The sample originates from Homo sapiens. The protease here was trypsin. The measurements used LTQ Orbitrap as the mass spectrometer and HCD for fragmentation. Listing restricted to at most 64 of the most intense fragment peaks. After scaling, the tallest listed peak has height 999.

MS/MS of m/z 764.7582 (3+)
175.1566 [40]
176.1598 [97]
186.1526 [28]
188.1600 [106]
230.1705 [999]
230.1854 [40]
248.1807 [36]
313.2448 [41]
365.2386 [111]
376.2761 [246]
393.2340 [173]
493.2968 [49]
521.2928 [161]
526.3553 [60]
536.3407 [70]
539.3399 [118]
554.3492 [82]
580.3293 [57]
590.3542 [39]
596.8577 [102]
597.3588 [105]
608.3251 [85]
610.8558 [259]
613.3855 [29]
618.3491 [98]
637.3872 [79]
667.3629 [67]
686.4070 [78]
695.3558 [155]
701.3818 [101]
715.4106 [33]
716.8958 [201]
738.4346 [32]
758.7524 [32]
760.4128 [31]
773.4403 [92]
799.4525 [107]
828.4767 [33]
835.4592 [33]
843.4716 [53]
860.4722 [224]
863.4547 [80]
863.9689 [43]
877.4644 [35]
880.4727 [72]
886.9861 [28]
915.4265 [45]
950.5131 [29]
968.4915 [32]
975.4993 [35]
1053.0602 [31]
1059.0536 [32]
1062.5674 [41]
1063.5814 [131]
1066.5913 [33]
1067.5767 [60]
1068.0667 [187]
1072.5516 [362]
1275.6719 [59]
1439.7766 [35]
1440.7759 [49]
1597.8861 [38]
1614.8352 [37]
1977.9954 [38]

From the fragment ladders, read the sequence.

Precursor m/z 764.7582 at 3+ works out to 2291.253 Da neutral mass.

Stepping through the y ions from the C-terminus, beginning from water plus a proton (19.018):
y1 376.2761: +357.2583 = K(+229.16)
y2 539.3399: +163.0638 = Y
y3 686.4070: +147.0671 = F
y4 773.4403: +87.0333 = S
y5 860.4722: +87.0319 = S
y6 975.4993: +115.0271 = D
y7 1072.5516: +97.0523 = P
Delta (MH+ - last y): 1219.71 = a stretch of undetermined residues

The b series goes from the N-terminus, and its starting value is a proton (1.007):
b1 393.2340: +392.2267 = Y with the terminal +229.16
b2 521.2928: +128.0588 = Q
b3 608.3251: +87.0323 = S
b4 695.3558: +87.0307 = S
b6 863.4547: +168.0989 = a gap (could be A + P, in either order)

The complement of y 1072.5516 lies 357.26 from b 863.4547: K(+229.16)

These singly charged ions give only part of the sequence: (tmt)-YQSS(168.0989 Da)K(tmt)PDSSFYK(tmt).

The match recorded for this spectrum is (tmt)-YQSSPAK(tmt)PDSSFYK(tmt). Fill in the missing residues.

PA weighs 168.090, for the gap of 168.0989.
Total: 2291.241 Da calculated, 2291.253 Da from the precursor.

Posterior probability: 0.99
Matched peaks: 230.1705: cleaved tag; 365.2386: a1; 376.2761: y1; 393.2340: b1; 493.2968: a2; 521.2928: b2; 526.3553: int PAK(tmt); 539.3399: y2; 580.3293: a3; 608.3251: b3; 610.8558: b7++; 613.3855: int SPAK(tmt); 667.3629: a4; 686.4070: y3; 695.3558: b4; 715.4106: y8++; 716.8958: b9++; 738.4346: int PAK(tmt)PD; 758.7524: precursor-H2O+++; 760.4128: b10++; 773.4403: y4; 799.4525: y10++; 860.4722: y5; 863.4547: b6; 877.4644: b12++; 950.5131: y13++; 975.4993: y6; 1072.5516: y7